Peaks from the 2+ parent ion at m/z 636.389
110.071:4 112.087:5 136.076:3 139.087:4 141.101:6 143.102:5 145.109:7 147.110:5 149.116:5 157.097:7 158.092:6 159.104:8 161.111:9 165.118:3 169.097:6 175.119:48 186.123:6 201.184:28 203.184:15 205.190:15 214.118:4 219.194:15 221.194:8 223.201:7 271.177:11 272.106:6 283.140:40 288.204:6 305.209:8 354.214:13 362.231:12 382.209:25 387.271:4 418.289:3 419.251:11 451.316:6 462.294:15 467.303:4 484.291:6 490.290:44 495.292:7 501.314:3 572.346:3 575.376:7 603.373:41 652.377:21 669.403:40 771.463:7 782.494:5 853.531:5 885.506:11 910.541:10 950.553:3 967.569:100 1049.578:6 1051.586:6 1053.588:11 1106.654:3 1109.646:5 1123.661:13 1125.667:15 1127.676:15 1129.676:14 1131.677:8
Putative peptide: (+304.21)-GGAIPANVLR
Probability: 99%
PTMs: an iTRAQ 8-plex tag on the N-terminus
Calculated monoisotopic mass: 1270.7664 Da
Bond coverage: 9 of 9
From protein: Uncharacterized protein (PTTT1_LOCUS38814, A0A8J9T9N4)
Protein positions: 33-42
Observed mass: 1270.763 Da
Order taken from the database: none
Peaks accounted for:
112.087 → imm(R-NH3)
141.101 → internal-PA-CO
158.092 → y1-NH3+
169.097 → internal-PA
175.119 → y1+
186.123 → internal-NV-CO
214.118 → internal-NV
271.177 → y2-NH3+
283.140 → internal-PAN
288.204 → y2+
305.209 → whole tag
362.231 → b1+
382.209 → internal-PANV
387.271 → y3+
419.251 → b2+
462.294 → a3+
484.291 → y4-NH3+
490.290 → b3+
495.292 → internal-PANVL
501.314 → y4+
572.346 → y5+
575.376 → a4+
603.373 → b4+
652.377 → y6-NH3+
669.403 → y6+
771.463 → b6+
782.494 → y7+
853.531 → y8+
885.506 → b7+
910.541 → y9+

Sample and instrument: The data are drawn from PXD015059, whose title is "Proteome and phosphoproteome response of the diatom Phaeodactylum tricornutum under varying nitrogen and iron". Sample species: Phaeodactylum tricornutum. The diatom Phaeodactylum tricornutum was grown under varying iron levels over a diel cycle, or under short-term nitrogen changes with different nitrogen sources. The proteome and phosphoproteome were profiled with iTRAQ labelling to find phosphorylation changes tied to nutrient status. Conditions of this sample: material: cells. Digest: trypsin. Spectra from LTQ Orbitrap Velos.